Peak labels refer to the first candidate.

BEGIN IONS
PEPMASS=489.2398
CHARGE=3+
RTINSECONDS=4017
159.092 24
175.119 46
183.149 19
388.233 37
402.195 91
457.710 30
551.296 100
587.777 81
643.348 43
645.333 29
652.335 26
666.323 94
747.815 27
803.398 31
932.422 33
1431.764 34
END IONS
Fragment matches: 175.119 [y1]; 388.233 [y3]; 402.195 [y6^2]; 457.710 [y7-H2O^2]; 551.296 [y4]; 587.777 [y9^2]; 645.333 [b5-H2O]; 666.323 [y5]; 932.422 [y7]
Best candidate: YKIEEHDYNVR (confident, 99%)
Formula: C65H96N18O21
Precursor error: -1.5 ppm
Intensity explained: 72%
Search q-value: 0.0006
Order not fixed by the main ion series: Y1-K2, I3-E4, N9-V10

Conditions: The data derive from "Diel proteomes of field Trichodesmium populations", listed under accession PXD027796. Field populations of the nitrogen-fixing cyanobacterium Trichodesmium were sampled over a diel cycle in the subtropical Atlantic to follow day-night oscillations of the proteome. Colonies were collected in biological triplicate at several time points, and the study asks how photosynthesis and nitrogen fixation can occur together during the day. Proteolysis was carried out with trypsin. Note that the instrument was Q Exactive HF.